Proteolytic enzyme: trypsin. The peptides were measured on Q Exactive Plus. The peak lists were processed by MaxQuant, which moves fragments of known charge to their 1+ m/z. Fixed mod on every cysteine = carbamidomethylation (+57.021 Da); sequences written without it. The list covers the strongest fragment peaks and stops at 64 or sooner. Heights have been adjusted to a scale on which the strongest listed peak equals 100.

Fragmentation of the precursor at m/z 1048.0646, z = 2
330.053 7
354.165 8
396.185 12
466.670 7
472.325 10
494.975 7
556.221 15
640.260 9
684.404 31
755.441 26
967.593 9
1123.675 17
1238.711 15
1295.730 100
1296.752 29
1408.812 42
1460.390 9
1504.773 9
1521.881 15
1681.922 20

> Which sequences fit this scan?
EGVQCLIGN[+0.9840]GVVLAPDALLR - very high

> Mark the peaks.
[(472.325, "y4"), (684.404, "y6"), (755.441, "y7"), (967.593, "y9"), (1123.675, "y11"), (1238.711, "y12"), (1295.730, "y13"), (1408.812, "y14"), (1681.922, "y16"), (396.185, "b4-H2O"), (556.221, "b5-H2O")]

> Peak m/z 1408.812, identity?
Peak m/z 1408.812 -> y14: the last 14 residues (IGNGVVLAPDALLR), charge 1+.

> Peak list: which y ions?
y4, y6, y7, y9, y11, y12, y13, y14 and y16.

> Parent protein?
Adenylosuccinate synthetase (purA, Q9HUM6), residues 63 to 82.

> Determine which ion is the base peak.
For m/z 1295.730, the assignment is y13: the last 13 residues (GNGVVLAPDALLR), charge 1+.